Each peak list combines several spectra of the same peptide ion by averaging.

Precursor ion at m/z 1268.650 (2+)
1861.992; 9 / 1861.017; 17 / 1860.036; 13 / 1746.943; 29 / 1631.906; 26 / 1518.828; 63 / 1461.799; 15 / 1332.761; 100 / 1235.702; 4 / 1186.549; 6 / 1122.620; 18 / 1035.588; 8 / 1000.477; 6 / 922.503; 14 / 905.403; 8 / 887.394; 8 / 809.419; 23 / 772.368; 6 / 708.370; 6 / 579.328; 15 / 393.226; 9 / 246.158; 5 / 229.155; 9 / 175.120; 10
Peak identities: 175.120 y1, 246.158 y2, 393.226 y3, 579.328 y5, 708.370 y6, 809.419 y7, 922.503 y8, 1035.588 y9, 1122.620 y10, 1235.702 y11, 1332.761 y12, 1461.799 y13, 1518.828 y14, 1631.906 y15, 1746.943 y16, 1860.036 y17, 905.403 b8, 772.368 b7-H2O, 887.394 b8-H2O, 1000.477 b9-H2O, 1186.549 b11-H2O, 1861.017 y17 13C, 1861.992 y17 13C2
Sequence: WTSQSSLDLGEPLSLITESVFAR
Confidence in the match: firm, 99%
Molecular formula: C113H178N28O38
Calculated monoisotopic mass: 2535.2857 Da
Bonds covered: 16 of 22
Residues the ladder does not order: W1-S6, S19-V20

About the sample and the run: The sample analysed here came from Escherichia coli. For these spectra the fragmentation method was HCD.